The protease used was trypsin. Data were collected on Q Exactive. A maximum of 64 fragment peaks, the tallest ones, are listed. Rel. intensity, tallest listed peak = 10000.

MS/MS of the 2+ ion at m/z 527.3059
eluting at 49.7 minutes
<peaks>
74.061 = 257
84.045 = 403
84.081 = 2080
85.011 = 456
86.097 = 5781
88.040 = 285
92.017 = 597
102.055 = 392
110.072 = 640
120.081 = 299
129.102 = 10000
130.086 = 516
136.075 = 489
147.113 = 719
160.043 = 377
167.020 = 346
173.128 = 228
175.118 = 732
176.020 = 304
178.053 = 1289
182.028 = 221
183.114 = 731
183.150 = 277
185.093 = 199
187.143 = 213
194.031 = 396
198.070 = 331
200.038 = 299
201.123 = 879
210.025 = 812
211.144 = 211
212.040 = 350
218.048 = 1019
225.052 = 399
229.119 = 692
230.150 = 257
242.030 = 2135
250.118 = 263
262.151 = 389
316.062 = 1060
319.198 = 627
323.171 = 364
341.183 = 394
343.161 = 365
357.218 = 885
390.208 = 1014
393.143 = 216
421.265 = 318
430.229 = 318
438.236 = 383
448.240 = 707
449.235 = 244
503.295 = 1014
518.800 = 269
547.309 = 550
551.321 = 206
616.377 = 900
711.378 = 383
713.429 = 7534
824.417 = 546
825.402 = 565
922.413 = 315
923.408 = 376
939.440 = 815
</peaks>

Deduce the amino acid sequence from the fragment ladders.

Since the precursor at m/z 527.3059 has charge 2+, its neutral mass is 1052.597 Da.

y ions read from the C-terminal end; the starting point is water plus a proton (19.018):
y1 175.118: +156.100 = R
y2 262.151: +87.033 = S
y3 390.208: +128.057 = Q
y4 503.295: +113.087 = L/I
y5 616.377: +113.082 = L/I
y6 713.429: +97.052 = P
MH+ - last y ion: 340.18 = residues left unassigned

Reading from the N-terminal end, the b series starts at a proton (1.007):
b 341.183: +340.176 = residues left unassigned
b 438.236: +97.053 = P
b 551.321: +113.085 = L/I

These singly charged ions give only part of the sequence: {340.176}PLLQSR. L stands for leucine or isoleucine, which have the same mass.

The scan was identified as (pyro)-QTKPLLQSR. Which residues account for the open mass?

340.176 = (pyro)-QTK (calculated 340.175)
Its calculated mass is 1052.598 Da, and the precursor gives 1052.597.

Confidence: 0.99
Assignments:
- immonium T, 74.06
- a1+, 84.05
- immonium K-NH3, 84.08
- immonium L/I, 86.10
- y1+, 175.12
- a2+, 185.09
- y2+, 262.15
- b3-H2O+, 323.17
- b3+, 341.18
- y6++, 357.22
- y3+, 390.21
- y7++, 421.27
- b4+, 438.24
- y4+, 503.30
- b5+, 551.32
- y5+, 616.38
- y6+, 713.43